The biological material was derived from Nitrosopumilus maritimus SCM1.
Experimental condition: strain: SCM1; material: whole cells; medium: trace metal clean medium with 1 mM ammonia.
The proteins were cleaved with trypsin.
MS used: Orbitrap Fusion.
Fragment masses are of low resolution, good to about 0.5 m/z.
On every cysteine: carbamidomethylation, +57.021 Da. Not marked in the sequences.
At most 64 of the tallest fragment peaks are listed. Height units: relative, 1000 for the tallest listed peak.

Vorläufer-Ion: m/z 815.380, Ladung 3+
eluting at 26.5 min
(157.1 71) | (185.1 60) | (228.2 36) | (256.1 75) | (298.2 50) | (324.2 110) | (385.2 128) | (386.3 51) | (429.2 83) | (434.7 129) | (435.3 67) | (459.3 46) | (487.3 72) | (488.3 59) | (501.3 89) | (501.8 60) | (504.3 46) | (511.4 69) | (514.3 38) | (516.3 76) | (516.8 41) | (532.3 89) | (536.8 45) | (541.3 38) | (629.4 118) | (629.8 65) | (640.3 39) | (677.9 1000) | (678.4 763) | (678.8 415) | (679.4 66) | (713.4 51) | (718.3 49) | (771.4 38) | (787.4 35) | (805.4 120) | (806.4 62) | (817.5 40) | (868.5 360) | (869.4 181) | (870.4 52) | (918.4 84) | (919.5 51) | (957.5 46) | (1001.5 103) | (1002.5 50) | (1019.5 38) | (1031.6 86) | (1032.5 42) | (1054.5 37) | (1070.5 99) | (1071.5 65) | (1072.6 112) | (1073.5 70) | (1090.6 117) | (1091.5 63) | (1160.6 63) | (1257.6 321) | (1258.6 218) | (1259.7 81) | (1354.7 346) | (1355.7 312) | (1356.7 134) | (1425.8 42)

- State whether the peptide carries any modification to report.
  The answer is no.

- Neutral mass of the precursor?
  2443.118 Da, found by subtracting 1.00728 from the m/z and multiplying the difference by 3.

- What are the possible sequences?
  SPAEFSGEITAPPEYPMEHAQR
Certainty: 99%

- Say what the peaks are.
  b2 = 185.1, a3 = 228.2, b3 = 256.1, b4 = 385.2, y7^2+ = 434.7, y4 = 511.4, b5-H2O = 514.3, y8^2+ = 516.3, b5 = 532.3, y10^2+ = 629.4, y5 = 640.3, y11^2+ = 677.9, y12^2+ = 713.4, y6 = 771.4, b8-H2O = 787.4, b8 = 805.4, b8 iso1 = 806.4, y7 = 868.5, y7 iso1 = 869.4, b9 = 918.4, b9 iso1 = 919.5, b10-H2O = 1001.5, b10-H2O iso1 = 1002.5, b10 = 1019.5, y8 = 1031.6, y8 iso1 = 1032.5, b11-H2O = 1072.6, b11-H2O iso1 = 1073.5, b11 = 1090.6, b11 iso1 = 1091.5, y9 = 1160.6, y10 = 1257.6, y10 iso1 = 1258.6, y11 = 1354.7, y11 iso1 = 1355.7, y12 = 1425.8